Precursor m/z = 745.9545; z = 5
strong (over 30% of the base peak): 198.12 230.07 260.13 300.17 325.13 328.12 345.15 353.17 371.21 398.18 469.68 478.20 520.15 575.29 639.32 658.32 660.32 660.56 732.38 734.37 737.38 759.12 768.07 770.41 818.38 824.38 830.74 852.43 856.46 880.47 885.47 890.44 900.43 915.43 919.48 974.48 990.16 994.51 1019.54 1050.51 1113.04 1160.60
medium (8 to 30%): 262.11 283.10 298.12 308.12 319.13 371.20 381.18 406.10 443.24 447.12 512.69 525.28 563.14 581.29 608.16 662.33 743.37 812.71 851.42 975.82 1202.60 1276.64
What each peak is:
ion	m/z
y3	371.20
y6	660.32
y7 2+	381.18
y8	818.38
y9	915.43
y22 2+	1202.60
b22 3+	824.38
Candidates: {"DNNNSNFTWTGASKYNLNGRESIINPGTAM(ox)ASHK": "55%", "anything else": "45%"}

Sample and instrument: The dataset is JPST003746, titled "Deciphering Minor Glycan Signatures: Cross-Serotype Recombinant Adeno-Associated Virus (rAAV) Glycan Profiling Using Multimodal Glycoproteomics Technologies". Sample conditions: organism: adeno-associated virus (recombinant vector); material: purified recombinant AAV vector preparation. Enzyme used for proteolysis: Asp-N. Instrument: timsTOF fleX MALDI-2.